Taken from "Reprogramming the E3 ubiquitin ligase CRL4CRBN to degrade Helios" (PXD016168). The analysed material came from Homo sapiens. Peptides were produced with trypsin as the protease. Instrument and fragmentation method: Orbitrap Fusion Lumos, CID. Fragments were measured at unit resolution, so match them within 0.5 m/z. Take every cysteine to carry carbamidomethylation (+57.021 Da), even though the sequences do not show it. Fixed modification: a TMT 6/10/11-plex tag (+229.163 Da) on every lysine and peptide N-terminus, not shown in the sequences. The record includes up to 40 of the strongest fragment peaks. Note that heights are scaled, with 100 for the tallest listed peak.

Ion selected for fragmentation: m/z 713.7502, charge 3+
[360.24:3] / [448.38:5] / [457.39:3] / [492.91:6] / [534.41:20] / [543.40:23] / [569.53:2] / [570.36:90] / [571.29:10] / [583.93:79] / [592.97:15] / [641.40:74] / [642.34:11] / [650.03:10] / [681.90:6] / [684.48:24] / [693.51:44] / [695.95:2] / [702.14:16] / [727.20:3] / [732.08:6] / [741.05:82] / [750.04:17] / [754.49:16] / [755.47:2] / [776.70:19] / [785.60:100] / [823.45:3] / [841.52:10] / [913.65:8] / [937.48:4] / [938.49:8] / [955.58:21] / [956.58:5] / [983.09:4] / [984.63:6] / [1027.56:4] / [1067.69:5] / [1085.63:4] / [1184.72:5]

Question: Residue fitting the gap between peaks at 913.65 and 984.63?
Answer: Delta = 70.98; match: alanine (A) (residue mass 71.04).

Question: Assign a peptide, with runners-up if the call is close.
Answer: LTVPSSVATVNSIAPINAR
Reliability: very strong

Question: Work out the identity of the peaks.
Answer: y_3 = 360.24, y_5 = 570.36, y_6 = 641.40, y_7 = 754.49, y_8 = 841.52, y_9 = 955.58, b_3 = 543.40, b_7 = 913.65, b_8 = 984.63, b_9 = 1085.63, b_10 = 1184.72, b_10++ = 592.97, b_11++ = 650.03, b_12++ = 693.51, b_13++ = 750.04, b_14++ = 785.60, b_18++ = 983.09, y_8-H2O = 823.45, y_11-H2O++ = 569.53, b_9-H2O = 1067.69, b_9-H2O++ = 534.41, b_10-H2O++ = 583.93, b_12-H2O++ = 684.48, b_13-H2O++ = 741.05, b_14-H2O++ = 776.70, y_5 M+1 = 571.29, y_6 M+1 = 642.34, y_7 M+1 = 755.47

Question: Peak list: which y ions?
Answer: y3, y5, y6, y7, y8 and y9.

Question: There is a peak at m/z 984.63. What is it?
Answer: The annotation at m/z 984.63 is b_8, which stands for the first 8 residues (LTVPSSVA), charge 1+.